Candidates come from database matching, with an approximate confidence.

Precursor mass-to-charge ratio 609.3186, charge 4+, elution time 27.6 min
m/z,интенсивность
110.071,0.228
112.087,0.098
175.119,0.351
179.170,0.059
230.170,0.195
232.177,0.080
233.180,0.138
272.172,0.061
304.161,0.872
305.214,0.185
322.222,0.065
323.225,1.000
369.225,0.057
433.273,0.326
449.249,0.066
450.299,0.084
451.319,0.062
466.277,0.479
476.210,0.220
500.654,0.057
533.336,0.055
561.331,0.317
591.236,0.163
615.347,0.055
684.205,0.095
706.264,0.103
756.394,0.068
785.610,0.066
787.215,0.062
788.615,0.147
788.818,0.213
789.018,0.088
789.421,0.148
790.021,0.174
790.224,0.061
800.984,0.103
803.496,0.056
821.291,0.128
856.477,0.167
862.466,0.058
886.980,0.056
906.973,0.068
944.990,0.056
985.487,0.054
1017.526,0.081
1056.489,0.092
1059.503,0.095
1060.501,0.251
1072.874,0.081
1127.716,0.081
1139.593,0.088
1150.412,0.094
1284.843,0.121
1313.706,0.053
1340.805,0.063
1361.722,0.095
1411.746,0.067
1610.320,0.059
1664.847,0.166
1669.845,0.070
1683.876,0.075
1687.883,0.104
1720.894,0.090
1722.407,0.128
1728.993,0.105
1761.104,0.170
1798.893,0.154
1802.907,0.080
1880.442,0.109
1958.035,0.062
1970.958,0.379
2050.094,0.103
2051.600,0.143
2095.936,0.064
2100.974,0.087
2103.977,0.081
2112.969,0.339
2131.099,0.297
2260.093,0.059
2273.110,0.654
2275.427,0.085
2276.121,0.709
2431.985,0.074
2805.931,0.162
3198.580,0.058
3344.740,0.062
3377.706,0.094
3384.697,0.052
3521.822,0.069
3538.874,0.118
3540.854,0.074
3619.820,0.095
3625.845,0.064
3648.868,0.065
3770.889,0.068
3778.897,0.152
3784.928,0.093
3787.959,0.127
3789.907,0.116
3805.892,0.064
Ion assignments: y1 +R at 175.119 | y2 +E at 304.161 | y4 +GD at 476.210 | y5 +D at 591.236 | y6 +D at 706.264 | y7 +D at 821.291 | y10 +VDD at 1150.412 | b3 +[TMTpro]-K[TMTpro]K[TMTpro]D at 1284.843 | b7 at 1728.993 | b8³⁺ +D at 615.347 | b11 +DGD at 2131.099 | imm. R-NH3 at 112.087 | whole tag at 305.214
Sequence: [TMTpro]-K[TMTpro]K[TMTpro]DVDDDDDGDER (secure, 99%)
Elemental formula: C82[13C]21H167N21[15N]6O39 | Error: +0.5 ppm | Explained intensity: 19% | Bonds covered: 7 of 12 | Species: Rattus norvegicus | Neutral mass: 2433.245 Da

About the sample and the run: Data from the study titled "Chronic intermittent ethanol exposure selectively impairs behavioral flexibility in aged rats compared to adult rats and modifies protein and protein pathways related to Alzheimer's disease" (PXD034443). This one is from Rattus norvegicus. Conditions of this sample: material: hippocampus; time: aged (70 weeks old at start); tmt mix: ethanol gavage and water gavage rats; fraction: 22. For digestion, trypsin was used. What were the spectra measured on? Q Exactive HF.